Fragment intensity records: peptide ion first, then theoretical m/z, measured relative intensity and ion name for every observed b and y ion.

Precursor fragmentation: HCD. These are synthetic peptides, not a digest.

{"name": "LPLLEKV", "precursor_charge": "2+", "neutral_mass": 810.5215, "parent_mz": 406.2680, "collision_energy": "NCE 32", "mzs": [698.445, 694.450, 601.392, 566.355, 488.308, 437.312, 375.224, 349.726, 324.228, 246.181, 211.144, 118.086], "intensities": [37.0, 2.0, 50.0, 2.0, 47.0, 2.0, 23.0, 100.0, 28.0, 42.0, 54.0, 12.0], "annotation": ["y6", "b6", "y5", "b5", "y4", "b4", "y3", "y6++", "b3", "y2", "b2", "y1"]}

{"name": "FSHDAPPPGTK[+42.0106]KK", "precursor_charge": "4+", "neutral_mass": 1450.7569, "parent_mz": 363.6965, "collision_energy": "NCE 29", "mzs": [797.488, 700.435, 655.283, 603.382, 558.231, 546.361, 540.806, 487.194, 447.774, 445.313, 435.570, 406.559, 399.248, 376.672, 372.167, 350.721, 328.145, 302.195, 298.852, 279.619, 275.208, 273.684, 244.100, 235.108, 147.113], "intensities": [18.0, 100.0, 8.0, 47.0, 46.0, 10.0, 1.0, 29.0, 23.0, 9.0, 4.0, 1.0, 69.0, 3.0, 7.0, 67.0, 18.0, 1.0, 8.0, 8.0, 11.0, 1.0, 18.0, 3.0, 10.0], "annotation": ["y7", "y6", "b6", "y5", "b5", "y4", "y10++", "b4", "y8++", "y3", "y12+++", "y11+++", "y7++", "b7++", "b3", "y6++", "b6++", "y5++", "y8+++", "b5++", "y2", "y4++", "b4++", "b2", "y1"]}

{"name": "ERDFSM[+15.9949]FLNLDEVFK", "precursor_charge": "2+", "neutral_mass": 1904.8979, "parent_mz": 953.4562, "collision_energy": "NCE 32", "mzs": [1759.800, 1612.731, 1513.663, 1384.620, 1269.593, 1156.509, 1124.599, 1042.466, 977.530, 929.382, 888.935, 864.446, 782.314, 757.335, 750.403, 692.814, 637.319, 635.300, 578.758, 548.246, 522.292, 465.195, 401.178, 393.250, 294.181, 286.151, 147.113], "intensities": [3.5, 10.5, 19.3, 17.5, 7.0, 15.8, 5.3, 26.3, 5.3, 15.8, 5.3, 10.5, 10.5, 10.5, 7.0, 14.0, 12.3, 15.8, 8.8, 5.3, 29.8, 3.5, 10.5, 22.8, 100.0, 7.0, 36.8], "annotation": ["b14", "b13", "b12", "b11", "b10", "b9", "y9", "b8", "y8", "b7", "y14++", "y7", "b6", "b12++", "y6", "b11++", "y5", "b10++", "b9++", "b4", "y4", "b7++", "b3", "y3", "y2", "b2", "y1"]}

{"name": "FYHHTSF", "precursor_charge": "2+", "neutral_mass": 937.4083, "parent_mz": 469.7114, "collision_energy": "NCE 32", "mzs": [791.347, 773.337, 628.284, 585.257, 491.225, 448.198, 343.656, 253.118, 166.086], "intensities": [16.0, 17.0, 47.0, 11.0, 48.0, 43.0, 8.0, 33.0, 100.0], "annotation": ["y6", "b6", "y5", "b4", "y4", "b3", "b5++", "y2", "y1"]}

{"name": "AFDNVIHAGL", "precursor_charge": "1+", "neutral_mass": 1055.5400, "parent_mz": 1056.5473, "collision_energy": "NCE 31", "mzs": [925.453, 868.431, 838.442, 797.394, 723.415, 660.335, 609.372, 547.251, 510.303, 448.183, 397.219, 334.140, 260.160, 219.113], "intensities": [14.0, 40.0, 3.0, 57.0, 7.0, 13.0, 3.0, 52.0, 28.0, 18.0, 100.0, 4.0, 2.0, 6.0], "annotation": ["b9", "b8", "y8", "b7", "y7", "b6", "y6", "b5", "y5", "b4", "y4", "b3", "y3", "b2"]}

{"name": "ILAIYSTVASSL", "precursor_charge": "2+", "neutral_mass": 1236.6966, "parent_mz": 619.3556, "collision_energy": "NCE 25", "mzs": [1019.577, 932.545, 861.508, 827.415, 762.440, 664.351, 574.360, 476.271, 411.297, 377.203, 306.166, 298.213, 227.175, 219.134, 132.102], "intensities": [10.9, 20.3, 21.9, 12.5, 12.5, 10.9, 9.4, 9.4, 23.4, 17.2, 23.4, 51.6, 67.2, 100.0, 50.0], "annotation": ["b10", "b9", "b8", "y8", "b7", "y7", "b5", "y5", "b4", "y4", "y3", "b3", "b2", "y2", "y1"]}

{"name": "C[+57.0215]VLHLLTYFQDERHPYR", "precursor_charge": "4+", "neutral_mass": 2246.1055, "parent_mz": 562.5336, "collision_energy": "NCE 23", "mzs": [1000.528, 869.439, 837.465, 812.897, 756.355, 736.417, 705.831, 696.366, 695.845, 663.343, 625.648, 624.299, 623.333, 604.966, 579.962, 550.765, 542.267, 510.249, 504.572, 470.890, 435.235, 429.222, 419.236, 416.535, 368.712, 312.170, 286.651, 260.106, 218.121, 175.119], "intensities": [5.0, 4.0, 12.0, 25.0, 100.0, 12.0, 57.0, 14.0, 4.0, 83.0, 17.0, 70.0, 24.0, 9.0, 11.0, 28.0, 14.0, 13.0, 13.0, 13.0, 4.0, 41.0, 14.0, 10.0, 14.0, 18.0, 3.0, 14.0, 3.0, 3.0], "annotation": ["b8", "y13++", "b7", "y12++", "y11++", "b6", "y10++", "y16+++", "b11++", "y15+++", "y14+++", "y9++", "b5", "b14+++", "y13+++", "y8++", "y12+++", "b4", "y11+++", "y10+++", "y3", "y6++", "b7++", "y9+++", "b6++", "b5++", "y4++", "b2", "y3++", "y1"]}

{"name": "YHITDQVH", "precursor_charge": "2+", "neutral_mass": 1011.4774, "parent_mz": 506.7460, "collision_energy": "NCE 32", "mzs": [857.415, 758.347, 712.362, 630.288, 599.278, 515.261, 498.231, 425.214, 414.214, 383.204, 301.130, 255.145, 156.077], "intensities": [4.0, 11.0, 48.0, 9.0, 38.0, 2.0, 6.0, 52.0, 21.0, 4.0, 100.0, 15.0, 75.0], "annotation": ["b7", "b6", "y6", "b5", "y5", "b4", "y4", "y7++", "b3", "y3", "b2", "y2", "y1"]}

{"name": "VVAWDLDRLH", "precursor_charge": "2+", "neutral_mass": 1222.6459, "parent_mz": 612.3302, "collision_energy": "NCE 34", "mzs": [1124.585, 1068.584, 1025.516, 955.500, 954.479, 799.398, 768.400, 653.373, 571.287, 562.796, 540.289, 513.262, 477.743, 456.261, 425.262, 384.704, 327.190, 270.181, 269.161, 199.144, 156.077], "intensities": [7.0, 4.0, 100.0, 21.0, 50.0, 3.0, 82.0, 42.0, 2.0, 8.0, 18.0, 23.0, 17.0, 2.0, 22.0, 2.0, 3.0, 20.0, 7.0, 79.0, 66.0], "annotation": ["y9", "b9", "y8", "b8", "y7", "b7", "y6", "y5", "b5", "y9++", "y4", "y8++", "y7++", "b4", "y3", "y6++", "y5++", "b3", "y2", "b2", "y1"]}

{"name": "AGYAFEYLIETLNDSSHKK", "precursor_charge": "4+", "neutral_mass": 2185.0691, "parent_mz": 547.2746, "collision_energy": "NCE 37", "mzs": [1271.659, 1158.575, 1029.532, 928.485, 915.425, 815.401, 802.341, 774.407, 701.358, 692.875, 639.277, 636.333, 586.331, 579.791, 515.270, 499.299, 464.746, 412.267, 408.204, 363.166, 292.129, 275.208, 147.113, 129.066], "intensities": [15.0, 35.0, 67.0, 44.0, 9.0, 100.0, 22.0, 12.0, 46.0, 15.0, 21.0, 49.0, 54.0, 43.0, 46.0, 18.0, 31.0, 23.0, 17.0, 22.0, 55.0, 25.0, 57.0, 11.0], "annotation": ["y11", "y10", "y9", "y8", "b8", "y7", "b7", "y13++", "y6", "y12++", "b6", "y11++", "y5", "y10++", "y9++", "y4", "y8++", "y3", "y7++", "b4", "b3", "y2", "y1", "b2"]}

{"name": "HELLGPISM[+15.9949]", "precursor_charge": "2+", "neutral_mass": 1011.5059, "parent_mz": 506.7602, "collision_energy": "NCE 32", "mzs": [847.467, 760.435, 647.351, 550.298, 520.244, 493.277, 463.222, 424.237, 380.193, 366.169, 324.179, 267.109, 253.085, 166.053], "intensities": [7.0, 28.0, 11.0, 52.0, 5.0, 20.0, 5.0, 3.0, 21.0, 1.0, 2.0, 23.0, 100.0, 56.0], "annotation": ["b8", "b7", "b6", "b5", "y5", "b4", "y4", "b8++", "b3", "y3", "b6++", "b2", "y2", "y1"]}